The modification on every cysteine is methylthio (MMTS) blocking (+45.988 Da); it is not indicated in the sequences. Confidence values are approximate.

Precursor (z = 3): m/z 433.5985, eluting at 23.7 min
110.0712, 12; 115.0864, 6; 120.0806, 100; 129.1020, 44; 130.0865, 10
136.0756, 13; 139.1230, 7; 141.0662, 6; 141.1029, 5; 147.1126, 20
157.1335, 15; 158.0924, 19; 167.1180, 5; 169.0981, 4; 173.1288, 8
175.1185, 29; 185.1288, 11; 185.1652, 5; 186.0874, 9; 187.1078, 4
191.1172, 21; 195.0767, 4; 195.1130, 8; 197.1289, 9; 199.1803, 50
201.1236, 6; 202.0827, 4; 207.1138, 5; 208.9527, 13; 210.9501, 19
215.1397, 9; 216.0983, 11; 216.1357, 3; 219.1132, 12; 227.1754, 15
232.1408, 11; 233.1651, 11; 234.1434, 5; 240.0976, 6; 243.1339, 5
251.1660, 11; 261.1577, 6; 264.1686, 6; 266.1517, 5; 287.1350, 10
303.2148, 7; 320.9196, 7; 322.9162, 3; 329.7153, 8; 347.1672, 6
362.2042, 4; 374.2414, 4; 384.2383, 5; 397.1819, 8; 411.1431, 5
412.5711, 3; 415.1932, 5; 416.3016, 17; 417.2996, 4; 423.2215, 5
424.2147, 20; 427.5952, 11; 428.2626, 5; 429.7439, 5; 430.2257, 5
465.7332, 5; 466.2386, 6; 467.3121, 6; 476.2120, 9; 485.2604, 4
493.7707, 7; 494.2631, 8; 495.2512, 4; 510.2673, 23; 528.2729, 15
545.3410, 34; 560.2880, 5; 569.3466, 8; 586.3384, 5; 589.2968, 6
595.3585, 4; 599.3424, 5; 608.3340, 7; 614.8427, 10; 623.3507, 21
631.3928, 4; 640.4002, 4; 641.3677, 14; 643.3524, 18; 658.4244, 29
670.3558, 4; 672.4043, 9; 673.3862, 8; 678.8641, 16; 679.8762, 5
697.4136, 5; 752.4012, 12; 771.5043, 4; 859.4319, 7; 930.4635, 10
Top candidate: LELERLELKR [confident, 99%]
PTMs: none | Formula: C57H103N17O17 | Calculated monoisotopic mass: 1297.7718 Da | Precursor mass error: +1.4 ppm | Bond coverage: 7 of 9 | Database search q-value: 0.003
Marked peaks:
158.0924 → y1-NH3
175.1185 → y1
215.1397 → a2
243.1339 → b2
264.1686 → y4-H2O(2+)
303.2148 → y2
329.7153 → y5(2+)
416.3016 → y3
427.5952 → parent-H2O(3+)
485.2604 → b4
545.3410 → y4
623.3507 → b5-H2O
641.3677 → b5
658.4244 → y5

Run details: The digesting enzyme was trypsin. Instrument: Orbitrap Exploris 480 (fragmentation by HCD).